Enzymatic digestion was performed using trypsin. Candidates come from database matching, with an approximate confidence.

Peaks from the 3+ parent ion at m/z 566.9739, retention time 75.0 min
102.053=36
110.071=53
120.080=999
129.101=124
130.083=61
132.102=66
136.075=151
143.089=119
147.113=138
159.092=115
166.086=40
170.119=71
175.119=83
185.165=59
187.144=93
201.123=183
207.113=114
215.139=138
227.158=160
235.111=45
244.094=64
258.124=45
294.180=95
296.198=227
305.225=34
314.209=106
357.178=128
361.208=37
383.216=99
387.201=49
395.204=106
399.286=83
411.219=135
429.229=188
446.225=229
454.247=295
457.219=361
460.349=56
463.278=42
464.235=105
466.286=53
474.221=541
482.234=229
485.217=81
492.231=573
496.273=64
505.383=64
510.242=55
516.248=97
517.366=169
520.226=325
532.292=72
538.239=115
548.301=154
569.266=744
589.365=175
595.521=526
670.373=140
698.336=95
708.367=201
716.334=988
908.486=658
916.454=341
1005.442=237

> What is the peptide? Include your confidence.
LTVLQDISIFSSYGR - 0.99

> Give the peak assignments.
F immonium (120.080), y6 (716.334), y5 (569.266), y8 (916.454), y4 (482.234), b3-H2O (296.198), Y immonium (136.075), b6 (670.373), b2 (215.139), int. LQD (357.178), y3 (395.204), b3 (314.209), y6-H2O (698.336), a2 (187.144), y1 (175.119)

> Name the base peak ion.
The ion observed at m/z 120.080 is F immonium. It represents the immonium ion of phenylalanine.